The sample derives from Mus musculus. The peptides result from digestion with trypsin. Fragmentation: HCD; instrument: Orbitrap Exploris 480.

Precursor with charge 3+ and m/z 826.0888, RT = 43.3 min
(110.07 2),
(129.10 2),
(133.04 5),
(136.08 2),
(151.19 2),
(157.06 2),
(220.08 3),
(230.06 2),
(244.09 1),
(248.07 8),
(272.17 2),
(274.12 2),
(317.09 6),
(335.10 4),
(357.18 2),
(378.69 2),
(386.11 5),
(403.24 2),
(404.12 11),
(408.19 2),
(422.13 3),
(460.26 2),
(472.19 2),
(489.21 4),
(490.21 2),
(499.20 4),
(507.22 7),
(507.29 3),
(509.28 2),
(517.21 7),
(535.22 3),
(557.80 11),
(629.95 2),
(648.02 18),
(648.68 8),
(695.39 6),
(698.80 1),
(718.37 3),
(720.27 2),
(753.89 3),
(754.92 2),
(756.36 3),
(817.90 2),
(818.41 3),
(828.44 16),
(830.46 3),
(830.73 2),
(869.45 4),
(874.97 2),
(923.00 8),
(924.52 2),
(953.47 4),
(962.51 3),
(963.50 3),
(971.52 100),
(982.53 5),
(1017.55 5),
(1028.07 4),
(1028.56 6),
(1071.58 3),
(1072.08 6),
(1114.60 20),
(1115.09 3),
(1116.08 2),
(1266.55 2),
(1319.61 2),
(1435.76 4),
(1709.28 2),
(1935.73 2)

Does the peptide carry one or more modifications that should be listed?
Yes - carbamidomethylation on C1.

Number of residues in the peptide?
Peptide length = 23 residues.

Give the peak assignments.
971.52 is y18^2+, 1114.60 is y10, 557.80 is y10^2+, 404.12 is b4-H2O, 923.00 is y17^2+, 248.07 is b2, 517.21 is b5-H2O, 317.09 is b3-H2O, 1072.08 is y20^2+ iso1, 695.39 is y6, 133.04 is a1, 1017.55 is y9, 1028.07 is y19^2+, 1435.76 is y13, 335.10 is b3, 422.13 is b4, 753.89 is y14^2+, 220.08 is a2, 535.22 is b5, 1115.09 is y21^2+, 507.29 is internal-PPIQA, 718.37 is y13^2+, 1071.58 is y20^2+, 818.41 is b16-H2O^2+, 962.51 is y18-H2O^2+, 509.28 is y9^2+, 110.07 is imm. H, 272.17 is y2, 230.06 is b2-H2O

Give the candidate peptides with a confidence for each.
C[Carbamidomethyl]SSSLPPIQAPSHPPPQPPTQPR, probability 99%

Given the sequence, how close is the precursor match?
Using the theoretical m/z of 826.0849, one obtains an error of +4.7 ppm.

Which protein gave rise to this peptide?
Rho GTPase-activating protein 17 (Arhgap17, Q3UIA2), residues 697 to 719.